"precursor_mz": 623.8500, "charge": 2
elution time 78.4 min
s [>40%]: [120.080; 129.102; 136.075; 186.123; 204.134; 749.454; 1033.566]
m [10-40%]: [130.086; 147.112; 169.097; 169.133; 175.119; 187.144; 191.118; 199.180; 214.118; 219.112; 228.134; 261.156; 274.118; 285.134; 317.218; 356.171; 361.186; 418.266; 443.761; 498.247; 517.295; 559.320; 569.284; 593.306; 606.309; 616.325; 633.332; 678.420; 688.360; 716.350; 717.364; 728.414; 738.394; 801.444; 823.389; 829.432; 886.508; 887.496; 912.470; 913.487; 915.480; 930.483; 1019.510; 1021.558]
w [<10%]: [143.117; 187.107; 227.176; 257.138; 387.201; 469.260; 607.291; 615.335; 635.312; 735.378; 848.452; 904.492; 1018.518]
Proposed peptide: NVFHAFITIGK (confidence 0.99)
Mods: none
Formula: C60H91N15O14
Calculated monoisotopic mass: 1245.6870 Da
Precursor error: -1.2 ppm
Matched intensity: 60%
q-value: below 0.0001
From protein: Solute carrier family 25 member 35 (SLC25A35, Q3KQZ1)
Organism: Homo sapiens
Observed mass: 1245.685 Da
Order taken from the database: N1-V2
Fragment matches: 186.12 is a2; 204.13 is y2; 120.08 is imm F; 749.45 is y7; 129.10 is y1-H2O; 886.51 is y8; 214.12 is b2; 912.47 is b8-H2O; 147.11 is y1; 517.30 is y9++; 443.76 is y8++; 569.28 is b5; 678.42 is y6; 716.35 is b6; 688.36 is a6; 219.11 is internal AF; 285.13 is internal FH; 356.17 is internal FHA; 317.22 is y3; 498.25 is b4; 130.09 is y1-NH3; 829.43 is b7; 418.27 is y4; 801.44 is a7; 191.12 is internal AF-CO; 930.48 is b8; 361.19 is b3; 615.34 is precursor-NH3++; 257.14 is internal FH-CO; 187.11 is y2-NH3

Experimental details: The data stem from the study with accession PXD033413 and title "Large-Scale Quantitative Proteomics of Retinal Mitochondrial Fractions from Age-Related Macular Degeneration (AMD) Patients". Biological source: Homo sapiens. Sample details: material: retinal pigment epithelium, organelle-enriched fraction; clinical group: no AMD (Minnesota Grading System stage 1). Peptides were generated by digestion with trypsin. Analysis was carried out on Orbitrap Fusion Lumos.